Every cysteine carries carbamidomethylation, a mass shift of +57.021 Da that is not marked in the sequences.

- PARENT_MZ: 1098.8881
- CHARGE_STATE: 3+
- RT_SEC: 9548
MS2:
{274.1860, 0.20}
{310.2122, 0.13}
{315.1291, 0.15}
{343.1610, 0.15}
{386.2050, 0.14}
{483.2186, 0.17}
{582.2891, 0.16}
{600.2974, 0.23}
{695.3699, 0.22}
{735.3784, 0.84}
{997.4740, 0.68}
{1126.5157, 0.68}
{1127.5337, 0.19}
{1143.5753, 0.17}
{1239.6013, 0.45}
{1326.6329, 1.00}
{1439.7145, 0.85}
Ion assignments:
mz,ion
274.1860,y2 +VR
735.3784,y6
997.4740,y8 +FD
1126.5157,y9 +E
1239.6013,y10 +L
1326.6329,y11 +S
1439.7145,y12 +L
386.2050,b4
600.2974,b6 +DV
483.2186,b5-H2O
582.2891,b6-H2O
695.3699,b7-H2O
310.2122,int(VLP)
315.1291,int(AQD)
343.1610,int(QDV)
Candidate: SVAQDVLPVLTDAFDGNLLSLEFDNFAEVR [good]
Mods: none
Chemical formula: C148H228N36O49
Monoisotopic mass: 3293.6456 Da
Precursor error: -0.9 ppm
Share of listed intensity explained: 94%
Neutral mass: 3293.642 Da
Order not fixed by the main ion series: S1-Q4, D5-V6, L7-L18, F23-D24, N25-E28, V29-R30

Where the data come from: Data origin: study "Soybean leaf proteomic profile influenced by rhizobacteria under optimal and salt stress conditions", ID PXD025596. Organism: Glycine max. Conditions of this sample: material: leaf; setting: growth chamber, vermiculite; time: 28 days after planting. Protease for the digest: trypsin. Mass spectrometer used: Q Exactive HF.